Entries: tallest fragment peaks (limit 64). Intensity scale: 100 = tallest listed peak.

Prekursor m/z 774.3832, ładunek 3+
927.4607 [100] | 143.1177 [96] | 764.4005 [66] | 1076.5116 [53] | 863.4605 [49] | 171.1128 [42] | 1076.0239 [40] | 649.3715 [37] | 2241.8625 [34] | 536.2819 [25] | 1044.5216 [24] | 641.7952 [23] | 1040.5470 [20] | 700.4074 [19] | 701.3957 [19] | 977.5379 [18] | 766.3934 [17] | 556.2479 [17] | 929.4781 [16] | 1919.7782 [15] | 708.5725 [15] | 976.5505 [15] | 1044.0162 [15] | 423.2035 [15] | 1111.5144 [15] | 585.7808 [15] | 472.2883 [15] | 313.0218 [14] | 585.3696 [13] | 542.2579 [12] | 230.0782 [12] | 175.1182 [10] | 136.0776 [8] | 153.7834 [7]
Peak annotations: 136.0776 = imm. Y; 143.1177 = a2+; 171.1128 = b2+; 175.1182 = y1+; 230.0782 = internal-ND; 423.2035 = y3+; 472.2883 = y4-CH4SO+; 536.2819 = y4+; 585.3696 = y5-CH4SO+; 649.3715 = y5+; 764.4005 = y6+; 863.4605 = y7-CH4SO+; 927.4607 = y7+; 976.5505 = y8-CH4SO+; 1040.5470 = y8+; 1044.0162 = y18-CH4SO++; 1044.5216 = y18-CH4SO++ isotope; 1076.0239 = y18++
Putative IDs:
- AVNDAGFHLNNQLYDIITM(+15.99)R, fairly high, 90%
Mods: oxidation on M19 | Share of listed intensity explained: 66% | Backbone bonds with an ion: 8 of 19 | Taxon: Homo sapiens | Neutral mass: 2320.128 Da | Stretches of unproven order: A1-V2, N3-Q12, T18-M19

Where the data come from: Species of origin: Homo sapiens. Frag. method: HCD.